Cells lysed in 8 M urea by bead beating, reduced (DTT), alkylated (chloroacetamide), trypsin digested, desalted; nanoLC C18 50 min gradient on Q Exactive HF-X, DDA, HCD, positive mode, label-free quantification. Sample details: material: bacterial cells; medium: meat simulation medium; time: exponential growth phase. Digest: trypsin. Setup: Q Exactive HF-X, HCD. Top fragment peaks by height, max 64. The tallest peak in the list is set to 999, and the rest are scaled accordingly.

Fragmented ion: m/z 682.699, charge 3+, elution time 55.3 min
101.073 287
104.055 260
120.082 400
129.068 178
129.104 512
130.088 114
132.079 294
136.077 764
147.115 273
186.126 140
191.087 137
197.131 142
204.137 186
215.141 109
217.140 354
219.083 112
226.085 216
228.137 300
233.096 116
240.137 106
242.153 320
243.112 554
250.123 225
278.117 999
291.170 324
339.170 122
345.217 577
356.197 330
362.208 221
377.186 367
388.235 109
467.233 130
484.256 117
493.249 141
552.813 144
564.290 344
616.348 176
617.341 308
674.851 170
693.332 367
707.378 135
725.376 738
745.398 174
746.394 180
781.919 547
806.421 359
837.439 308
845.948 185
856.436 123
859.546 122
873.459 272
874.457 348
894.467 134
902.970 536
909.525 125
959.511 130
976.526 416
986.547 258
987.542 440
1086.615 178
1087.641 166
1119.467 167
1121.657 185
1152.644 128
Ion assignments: 101.073 is a2, 104.055 is imm. M, 129.068 is b2, 129.104 is y1-H2O, 130.088 is y1-NH3, 147.115 is y1, 186.126 is y2-H2O, 197.131 is internal IT-H2O, 204.137 is y2, 215.141 is internal IT, 228.137 is internal LN, 242.153 is b3, 243.112 is internal NQ, 291.170 is y3, 339.170 is b4-NH3, 356.197 is b4, 362.208 is y4, 467.233 is b5-NH3, 484.256 is b5, 493.249 is y5, 552.813 is y11++, 564.290 is y6, 617.341 is y12++, 674.851 is y13++, 693.332 is y7, 725.376 is y14++, 781.919 is y15++, 806.421 is y8, 837.439 is y16-NH3++, 845.948 is y16++, 902.970 is y17++, 959.511 is y18++, 976.526 is y10, 1086.615 is y11-H2O
Top hit: GALNQITDEKGLLEAMASGK (99%)
PTMs: none | Formula: C86H148N24O31S | Monoisotopic mass: 2045.0463 Da | Cleavages seen: 17 of 19 | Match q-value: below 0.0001 | Observed mass: 2045.075 Da | Stretches of unproven order: G1-A2, G11-L12